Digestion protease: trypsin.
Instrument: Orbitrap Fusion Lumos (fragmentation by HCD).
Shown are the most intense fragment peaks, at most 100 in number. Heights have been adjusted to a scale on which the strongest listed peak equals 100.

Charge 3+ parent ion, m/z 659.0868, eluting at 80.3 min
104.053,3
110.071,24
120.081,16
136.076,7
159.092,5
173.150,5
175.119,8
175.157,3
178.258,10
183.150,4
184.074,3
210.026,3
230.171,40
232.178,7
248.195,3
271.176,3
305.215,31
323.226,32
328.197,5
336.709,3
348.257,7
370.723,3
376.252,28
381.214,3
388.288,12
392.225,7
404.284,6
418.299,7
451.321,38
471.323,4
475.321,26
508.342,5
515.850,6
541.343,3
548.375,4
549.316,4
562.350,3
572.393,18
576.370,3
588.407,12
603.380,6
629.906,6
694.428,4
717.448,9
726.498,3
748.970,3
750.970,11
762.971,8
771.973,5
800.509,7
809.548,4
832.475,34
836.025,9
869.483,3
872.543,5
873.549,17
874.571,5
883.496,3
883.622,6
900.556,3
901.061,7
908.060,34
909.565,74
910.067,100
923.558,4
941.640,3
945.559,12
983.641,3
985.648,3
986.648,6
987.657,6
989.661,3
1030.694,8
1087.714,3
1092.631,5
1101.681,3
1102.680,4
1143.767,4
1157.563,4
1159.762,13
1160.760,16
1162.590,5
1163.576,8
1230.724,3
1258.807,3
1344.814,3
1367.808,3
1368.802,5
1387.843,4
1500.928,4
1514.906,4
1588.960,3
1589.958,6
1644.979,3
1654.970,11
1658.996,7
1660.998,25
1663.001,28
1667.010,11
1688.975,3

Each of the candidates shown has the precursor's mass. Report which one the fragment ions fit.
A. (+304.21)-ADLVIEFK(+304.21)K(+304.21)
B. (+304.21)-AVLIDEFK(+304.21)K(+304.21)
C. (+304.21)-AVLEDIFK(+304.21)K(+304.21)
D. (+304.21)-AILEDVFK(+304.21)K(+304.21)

Selected: C, (+304.21)-AVLEDIFK(+304.21)K(+304.21). Matched b and y ions stand at 9 for A, 15 for B, 21 for C and 9 for D.

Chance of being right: 0.99
Peak identities: 120.08 is imm F; 305.22 is tag ion; 348.26 is a1; 376.25 is b1; 451.32 is y1; 475.32 is b2; 515.85 is y3^2; 572.39 is y4^2; 588.41 is b3; 629.91 is y5^2; 694.43 is y6^2; 717.45 is b4; 750.97 is y7^2; 762.97 is b8^2; 800.51 is y8^2; 832.48 is b5; 883.62 is y2; 945.56 is b6; 1030.69 is y3; 1092.63 is b7; 1143.77 is y4; 1258.81 is y5; 1387.84 is y6; 1500.93 is y7